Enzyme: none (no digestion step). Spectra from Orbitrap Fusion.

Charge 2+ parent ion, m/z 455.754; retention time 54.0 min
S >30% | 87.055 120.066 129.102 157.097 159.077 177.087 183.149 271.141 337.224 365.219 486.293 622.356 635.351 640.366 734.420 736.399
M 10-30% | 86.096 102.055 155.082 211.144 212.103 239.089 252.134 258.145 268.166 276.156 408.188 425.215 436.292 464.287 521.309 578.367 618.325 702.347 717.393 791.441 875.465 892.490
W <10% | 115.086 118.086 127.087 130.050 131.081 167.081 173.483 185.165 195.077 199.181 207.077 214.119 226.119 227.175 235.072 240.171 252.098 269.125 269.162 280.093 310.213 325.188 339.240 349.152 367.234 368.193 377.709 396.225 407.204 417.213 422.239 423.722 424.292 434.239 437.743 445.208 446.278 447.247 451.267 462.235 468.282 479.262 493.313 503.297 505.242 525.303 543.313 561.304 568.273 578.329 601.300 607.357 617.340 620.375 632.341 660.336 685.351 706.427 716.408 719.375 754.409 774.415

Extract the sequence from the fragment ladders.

Precursor m/z 455.754, charge 2+, neutral mass 909.493 Da.

y series, reading in from the C-terminus, initial value water plus a proton (19.018):
y1 120.066: +101.048 = T
y2 177.087: +57.021 = G
y3 276.156: +99.069 = V
y5 486.293: +210.137 = a gap consistent with L/I + P
y6 543.313: +57.020 = G
y7 640.366: +97.053 = P
y8 754.409: +114.043 = N
MH+ - last y ion: 156.09 = a gap consistent with R, or G + V

From a start of one proton (1.007), the b ions read from the N-terminal end:
b? 157.097: +156.090 = a gap consistent with R, or G + V
b? 271.141: +114.044 = N
b? 368.193: +97.052 = P
b? 425.215: +57.022 = G
b? 635.351: +210.136 = a gap consistent with L/I + P
b? 734.420: +99.069 = V
b? 791.441: +57.021 = G
Remainder from the last b ion to MH+ minus water: 101.05 = T

Together the steps give <gap 156.090>NPG<gap 210.136>VGT, with each open stretch written as its mass.

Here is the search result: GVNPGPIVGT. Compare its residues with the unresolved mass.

- GV: calculated 156.090, observed 156.090
- PI: calculated 210.137, observed 210.136
Whole peptide: calculated 909.492 Da, measured 909.493.

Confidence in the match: 99%
Peak identities: imm L/I (86.096), imm N (87.055), y1-H2O (102.055), y1 (120.066), PG-CO internal (127.087), a2 (129.102), PG internal (155.082), b2 (157.097), y2-H2O (159.077), y2 (177.087), PI-CO internal (183.149), PI internal (211.144), NP internal (212.103), VN internal (214.119), PGP internal (252.134), y3-H2O (258.145), GPI internal (268.166), NPG internal (269.125), b3 (271.141), y3 (276.156), PIV internal (310.213), PGPI internal (365.219), GPIV internal (367.234), b4 (368.193), b5-H2O (407.204), b5-NH3 (408.188), b5 (425.215), PGPIV internal (464.287), y5-H2O (468.282), y5 (486.293), b6-NH3 (505.242), PGPIVG internal (521.309), y6-H2O (525.303), y6 (543.313), a7 (607.357), b7-H2O (617.340), b7-NH3 (618.325), y7-H2O (622.356), b7 (635.351), y7 (640.366), a8 (706.427), b8-H2O (716.408), b8-NH3 (717.393), b8 (734.420), y8-H2O (736.399), y8 (754.409), b9-NH3 (774.415), b9 (791.441)